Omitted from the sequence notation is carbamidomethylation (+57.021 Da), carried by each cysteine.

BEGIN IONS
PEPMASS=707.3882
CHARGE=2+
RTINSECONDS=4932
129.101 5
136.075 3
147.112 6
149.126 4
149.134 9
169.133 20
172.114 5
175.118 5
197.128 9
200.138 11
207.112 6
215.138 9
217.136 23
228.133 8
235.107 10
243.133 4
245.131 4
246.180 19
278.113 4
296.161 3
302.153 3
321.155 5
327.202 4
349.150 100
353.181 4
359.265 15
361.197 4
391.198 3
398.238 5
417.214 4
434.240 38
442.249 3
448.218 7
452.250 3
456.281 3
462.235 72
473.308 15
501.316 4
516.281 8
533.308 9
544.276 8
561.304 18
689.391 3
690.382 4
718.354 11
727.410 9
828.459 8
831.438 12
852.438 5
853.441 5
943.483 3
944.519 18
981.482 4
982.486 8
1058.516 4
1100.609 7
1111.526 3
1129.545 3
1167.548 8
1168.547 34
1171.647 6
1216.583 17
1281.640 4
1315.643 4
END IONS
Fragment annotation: y1+ (147.112) | y4+ (442.249) | y6+ (718.354) | y7+ (831.438) | y8+ (944.519) | y10+ (1100.609) | y11+ (1171.647) | b2+ (243.133) | y1-H2O+ (129.101) | y2-H2O+ (200.138) | b3-H2O+ (296.161) | b4-H2O+ (353.181) | b5-H2O+ (452.250) | a2+ (215.138)
Ranked matches:
1) ELAGVLIFESHAK	90%
PTMs: none
Formula: C65H104N16O19
Mass error: -3.2 ppm
Intensity explained: 15%
Bond coverage: 7 of 12
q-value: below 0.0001
Protein: Rap guanine nucleotide exchange factor 4 (RAPGEF4, Q8WZA2)
Residues: 367-379
Residues the ladder does not order: E1-L2, G4-V5, F8-E9, S10-A12

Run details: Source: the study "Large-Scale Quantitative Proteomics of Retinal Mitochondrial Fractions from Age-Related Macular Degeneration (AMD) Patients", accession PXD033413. Sample origin: Homo sapiens. The digesting enzyme was trypsin. Instrument used: Orbitrap Fusion Lumos.